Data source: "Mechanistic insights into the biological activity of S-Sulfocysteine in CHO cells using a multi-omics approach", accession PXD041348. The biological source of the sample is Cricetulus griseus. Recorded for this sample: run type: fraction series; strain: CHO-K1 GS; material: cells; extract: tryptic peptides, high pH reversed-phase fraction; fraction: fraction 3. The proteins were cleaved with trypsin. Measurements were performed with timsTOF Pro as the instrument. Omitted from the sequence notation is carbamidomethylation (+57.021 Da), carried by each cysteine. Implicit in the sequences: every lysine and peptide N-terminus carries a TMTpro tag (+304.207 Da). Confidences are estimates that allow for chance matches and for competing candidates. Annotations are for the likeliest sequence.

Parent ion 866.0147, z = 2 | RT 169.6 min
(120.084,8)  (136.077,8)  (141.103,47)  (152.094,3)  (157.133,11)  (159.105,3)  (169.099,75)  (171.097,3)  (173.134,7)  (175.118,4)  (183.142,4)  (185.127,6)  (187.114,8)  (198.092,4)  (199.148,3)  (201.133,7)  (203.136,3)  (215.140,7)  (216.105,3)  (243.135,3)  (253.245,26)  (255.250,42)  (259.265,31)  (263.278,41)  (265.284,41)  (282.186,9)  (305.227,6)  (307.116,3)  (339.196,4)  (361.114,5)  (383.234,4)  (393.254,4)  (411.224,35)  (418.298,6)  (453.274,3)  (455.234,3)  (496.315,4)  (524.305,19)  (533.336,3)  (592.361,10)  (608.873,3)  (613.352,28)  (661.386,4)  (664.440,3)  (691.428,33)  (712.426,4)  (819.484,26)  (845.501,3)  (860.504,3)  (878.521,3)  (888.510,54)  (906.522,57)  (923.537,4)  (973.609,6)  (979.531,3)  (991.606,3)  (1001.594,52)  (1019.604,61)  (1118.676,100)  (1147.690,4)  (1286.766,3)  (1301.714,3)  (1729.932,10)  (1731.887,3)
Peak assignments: [(203.14, "y2 +IA"), (613.35, "y6"), (712.43, "y7 +V"), (418.30, "b1 +I"), (592.36, "b3 +SS"), (691.43, "b4 +V"), (819.48, "b5 +Q"), (906.52, "b6 +S"), (1019.60, "b7 +I"), (1118.68, "b8 +V"), (1286.77, "b10 +PA"), (185.13, "y2-H2O"), (888.51, "b6-H2O"), (1001.59, "b7-H2O"), (878.52, "a6"), (991.61, "a7"), (215.14, "int. LE-CO"), (243.14, "int. LE"), (411.22, "int. PALE"), (524.31, "int. PALEI")]
Peptide: ISSVQSIVPALEIA (0.99)
Elemental formula: C72[13C]7H136N16[15N]2O24 | Monoisotopic mass: 1730.0150 Da | Precursor error: -0.1 ppm | Cleavages seen: 9 of 13 | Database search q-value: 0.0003 | Precursor neutral mass: 1730.015 Da | Specificity: one end was not made by the enzyme